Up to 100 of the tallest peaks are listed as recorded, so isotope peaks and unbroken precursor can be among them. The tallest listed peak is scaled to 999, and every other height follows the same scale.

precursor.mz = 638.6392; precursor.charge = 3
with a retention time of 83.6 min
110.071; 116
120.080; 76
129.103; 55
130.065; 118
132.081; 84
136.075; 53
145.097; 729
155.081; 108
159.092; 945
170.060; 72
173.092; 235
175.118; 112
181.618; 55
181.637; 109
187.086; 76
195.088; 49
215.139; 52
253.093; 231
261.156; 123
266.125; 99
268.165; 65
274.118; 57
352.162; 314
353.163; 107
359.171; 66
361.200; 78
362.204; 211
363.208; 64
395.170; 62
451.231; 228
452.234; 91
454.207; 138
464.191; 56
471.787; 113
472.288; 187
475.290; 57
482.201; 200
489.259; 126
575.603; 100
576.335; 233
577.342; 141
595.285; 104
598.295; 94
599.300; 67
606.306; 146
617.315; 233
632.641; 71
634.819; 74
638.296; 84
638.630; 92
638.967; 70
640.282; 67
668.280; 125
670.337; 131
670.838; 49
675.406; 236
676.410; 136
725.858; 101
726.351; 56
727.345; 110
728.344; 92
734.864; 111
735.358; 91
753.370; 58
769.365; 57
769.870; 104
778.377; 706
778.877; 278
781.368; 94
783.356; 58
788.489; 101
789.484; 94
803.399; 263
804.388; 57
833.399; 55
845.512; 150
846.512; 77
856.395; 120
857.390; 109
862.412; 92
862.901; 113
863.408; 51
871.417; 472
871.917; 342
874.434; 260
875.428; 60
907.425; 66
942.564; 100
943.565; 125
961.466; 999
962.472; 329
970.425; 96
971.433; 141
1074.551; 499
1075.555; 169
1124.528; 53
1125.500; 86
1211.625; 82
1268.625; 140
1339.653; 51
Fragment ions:
175.118 → y1
361.200 → y2
489.259 → y3
617.315 → y4
803.399 → y5
874.434 → y6
961.466 → y7
1074.551 → y8
1211.625 → y9
606.306 → y9^2+
1268.625 → y10
634.819 → y10^2+
1339.653 → y11
670.337 → y11^2+
734.864 → y12^2+
778.377 → y13^2+
871.417 → y14^2+
173.092 → b2
359.171 → b3
725.858 → y12-H2O^2+
769.365 → y13-H2O^2+
769.870 → y13-NH3^2+
862.412 → y14-H2O^2+
862.901 → y14-NH3^2+
155.081 → b2-H2O
145.097 → a2
632.641 → precursor-H2O^3+
195.088 → internal GH
266.125 → internal AGH
274.118 → internal WS
395.170 → internal EAGH
110.071 → imm H
159.092 → imm W
670.838 → y11^2+ M+1
778.877 → y13^2+ M+1
863.408 → y14-NH3^2+ M+1
871.917 → y14^2+ M+1
962.472 → y7 M+1
1075.555 → y8 M+1
Top hit: TAWSEAGHISAWQQWR
Chance of being right: 99%
Modified residues: none
Calculated monoisotopic mass: 1912.8969 Da
Mass error: -0.6 ppm
Backbone bonds with an ion: 14 of 15
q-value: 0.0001
Protein match: Beta-galactosidase (lacZ, P00722)
Position in protein: 707-722
Species: Escherichia coli
Measured neutral mass: 1912.896 Da

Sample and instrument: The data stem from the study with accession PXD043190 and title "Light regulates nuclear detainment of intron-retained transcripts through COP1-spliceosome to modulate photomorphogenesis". Taxon: Arabidopsis thaliana. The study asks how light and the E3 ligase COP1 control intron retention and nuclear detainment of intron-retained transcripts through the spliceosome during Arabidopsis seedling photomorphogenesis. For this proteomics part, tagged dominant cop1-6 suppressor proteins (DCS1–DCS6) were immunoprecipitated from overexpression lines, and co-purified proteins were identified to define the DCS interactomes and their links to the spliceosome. Digestion was done with trypsin. MS instrument: Orbitrap Fusion | fragmentation: HCD.